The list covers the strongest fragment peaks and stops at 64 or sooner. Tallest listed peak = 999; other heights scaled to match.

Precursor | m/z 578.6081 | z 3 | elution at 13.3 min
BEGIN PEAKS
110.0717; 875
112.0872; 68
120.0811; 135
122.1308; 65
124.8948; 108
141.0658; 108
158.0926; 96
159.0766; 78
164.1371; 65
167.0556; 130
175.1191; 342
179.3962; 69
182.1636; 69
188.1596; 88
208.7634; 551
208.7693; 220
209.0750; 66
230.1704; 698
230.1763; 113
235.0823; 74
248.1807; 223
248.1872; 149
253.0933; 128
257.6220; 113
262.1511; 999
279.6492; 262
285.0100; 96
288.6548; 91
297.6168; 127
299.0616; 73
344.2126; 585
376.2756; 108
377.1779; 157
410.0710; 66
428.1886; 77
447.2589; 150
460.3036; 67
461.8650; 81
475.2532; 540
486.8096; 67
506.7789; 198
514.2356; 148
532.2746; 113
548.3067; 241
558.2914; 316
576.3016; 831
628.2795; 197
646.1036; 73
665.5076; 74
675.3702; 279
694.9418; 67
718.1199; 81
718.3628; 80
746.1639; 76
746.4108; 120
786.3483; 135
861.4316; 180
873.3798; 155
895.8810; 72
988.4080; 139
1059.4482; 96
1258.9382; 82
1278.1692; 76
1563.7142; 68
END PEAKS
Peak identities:
m/z 175.12: y1
m/z 262.15: y2
m/z 377.18: y3
m/z 514.24: y4
m/z 257.62: y4^2
m/z 628.28: y5
m/z 786.35: y7
m/z 873.38: y8
m/z 988.41: y9
m/z 1059.45: y10
m/z 344.21: b1
m/z 475.25: b2
m/z 576.30: b3
m/z 675.37: b4
m/z 746.41: b5
m/z 861.43: b6
m/z 158.09: y1-NH3
m/z 428.19: y8-H2O^2
m/z 558.29: b3-H2O
m/z 447.26: a2
m/z 548.31: a3
m/z 141.07: internal-GT-H2O
m/z 159.08: internal-GT
m/z 253.09: internal-HD
m/z 110.07: Imm-H
m/z 112.09: Imm-R-NH3
m/z 230.17: cleaved tag
Top candidate: [+229.1629]-NMTVADSGTNHDSR (0.99)
Modifications: a TMT 6/10/11-plex tag on the N-terminus
Molecular formula: C65[13C]4H113N22[15N]O27S
Calculated mass: 1732.8002 Da
Error: +1.3 ppm
Matched intensity: 65%
Backbone bonds with an ion: 12 of 13
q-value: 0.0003
Protein: Periplakin (PPL, O60437)

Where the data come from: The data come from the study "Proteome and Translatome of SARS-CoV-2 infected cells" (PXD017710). Taxonomy: Homo sapiens. Sample details: run type: fraction series; material: cells; fraction: 8. Proteins were proteolysed with trypsin. These are HCD spectra acquired on Q Exactive HF.